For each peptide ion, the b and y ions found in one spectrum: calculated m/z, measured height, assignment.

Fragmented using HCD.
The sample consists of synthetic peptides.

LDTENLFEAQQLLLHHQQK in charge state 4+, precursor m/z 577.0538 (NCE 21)
147.113, 6 "y1"
229.118, 30 "b2"
448.590, 10 "y11(3+)"
452.262, 3 "y7(2+)"
491.604, 4 "y12(3+)"
508.804, 7 "y8(2+)"
540.289, 8 "y4"
540.627, 20 "y13(3+)"
573.251, 19 "b5"
578.321, 14 "y14(3+)"
636.862, 22 "y10(2+)"
659.350, 9 "y16(3+)"
672.381, 67 "y11(2+)"
686.336, 41 "b6"
693.032, 28 "y17(3+)"
731.375, 16 "y18(3+)"
736.902, 100 "y12(2+)"
810.436, 37 "y13(2+)"
924.000, 7 "y15(2+)"

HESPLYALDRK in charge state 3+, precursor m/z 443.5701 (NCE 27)
147.113, 13 "y1"
152.111, 9 "y2(2+)"
226.100, 5 "b4(2+)"
266.166, 15 "y4(2+)"
267.109, 15 "b2"
282.642, 2 "b5(2+)"
301.685, 24 "y5(2+)"
303.214, 14 "y2"
354.141, 22 "b3"
364.174, 8 "b6(2+)"
383.216, 30 "y6(2+)"
399.693, 7 "b7(2+)"
418.241, 28 "y3"
451.194, 15 "b4"
488.285, 7 "y8(2+)"
531.325, 59 "y4"
531.801, 9 "y9(2+)"
564.278, 100 "b5"
591.799, 3 "b10(2+)"
596.322, 6 "y10(2+)"
602.362, 81 "y5"
727.341, 24 "b6"
765.425, 37 "y6"
798.378, 10 "b7"
878.509, 2 "y7"
1026.489, 2 "b9"

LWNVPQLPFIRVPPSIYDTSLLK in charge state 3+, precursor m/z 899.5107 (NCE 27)
147.113, 1 "y1"
260.197, 1 "y2"
300.171, 24 "b2"
373.281, 1 "y3"
414.214, 42 "b3"
460.313, 1 "y4"
513.282, 15 "b4"
561.361, 3 "y5"
617.340, 3 "y11(2+)"
676.388, 1 "y6"
682.896, 1 "b11(2+)"
732.430, 1 "b12(2+)"
738.393, 1 "b6"
744.925, 1 "y13(2+)"
839.451, 1 "y7"
851.477, 2 "b7"
923.527, 9 "y16(2+)"
980.069, 2 "y17(2+)"
1039.567, 1 "y9"
1044.099, 3 "y18(2+)"
1092.625, 100 "y19(2+)"
1136.620, 1 "y10"
1142.159, 7 "y20(2+)"
1199.181, 16 "y21(2+)"
1233.672, 3 "y11"
1292.220, 1 "y22(2+)"
1463.852, 1 "b12"

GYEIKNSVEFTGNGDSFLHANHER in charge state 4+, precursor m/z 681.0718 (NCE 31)
175.119, 22 "y1"
221.092, 29 "b2"
304.162, 8 "y2"
350.135, 24 "b3"
382.183, 6 "y6(2+)"
438.725, 5 "y7(2+)"
441.220, 7 "y3"
463.219, 8 "b4"
510.753, 6 "b9(2+)"
512.260, 8 "y8(2+)"
555.263, 23 "y4"
555.776, 25 "y9(2+)"
567.929, 7 "y15(3+)"
613.289, 12 "y10(2+)"
626.300, 28 "y5"
634.812, 9 "b11(2+)"
641.800, 40 "y11(2+)"
698.821, 28 "y12(2+)"
699.329, 25 "b19(3+)"
705.357, 10 "b6"
727.332, 100 "y13(2+)"
753.689, 11 "y20(3+)"
763.359, 39 "y6"
777.856, 65 "y14(2+)"
792.389, 37 "b7"
834.398, 12 "y22(3+)"
851.390, 51 "y15(2+)"
876.443, 22 "y7"
891.457, 22 "b8"
915.911, 27 "y16(2+)"
1020.500, 25 "b9"
1023.512, 8 "y8"

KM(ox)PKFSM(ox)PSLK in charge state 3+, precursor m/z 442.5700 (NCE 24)
147.113, 37 "y1"
222.644, 4 "y4(2+)"
251.146, 2 "b4(2+)"
260.197, 5 "y2"
276.138, 17 "b2"
296.162, 1 "y5(2+)"
324.681, 6 "b5(2+)"
339.678, 3 "y6(2+)"
347.229, 2 "y3"
368.197, 2 "b6(2+)"
413.212, 10 "y7(2+)"
441.714, 8 "b7(2+)"
444.282, 38 "y4"
477.260, 8 "y8(2+)"
490.241, 2 "b8(2+)"
501.285, 8 "b4"
525.786, 100 "y9(2+)"
533.757, 16 "b9(2+)"
590.299, 29 "b10(2+)"
591.317, 12 "y5"
599.304, 83 "y10(2+)"
648.354, 2 "b5"
678.349, 17 "y6"
825.417, 13 "y7"
882.421, 3 "b7"
953.512, 2 "y8"

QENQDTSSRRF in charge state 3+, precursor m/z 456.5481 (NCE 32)
166.086, 3 "y1"
258.108, 3 "b2"
283.164, 5 "y4(2+)"
322.187, 3 "y2"
326.680, 11 "y5(2+)"
372.151, 4 "b3"
377.204, 100 "y6(2+)"
434.717, 40 "y7(2+)"
498.746, 34 "y8(2+)"
555.768, 76 "y9(2+)"
601.779, 2 "b10(2+)"
620.289, 30 "y10(2+)"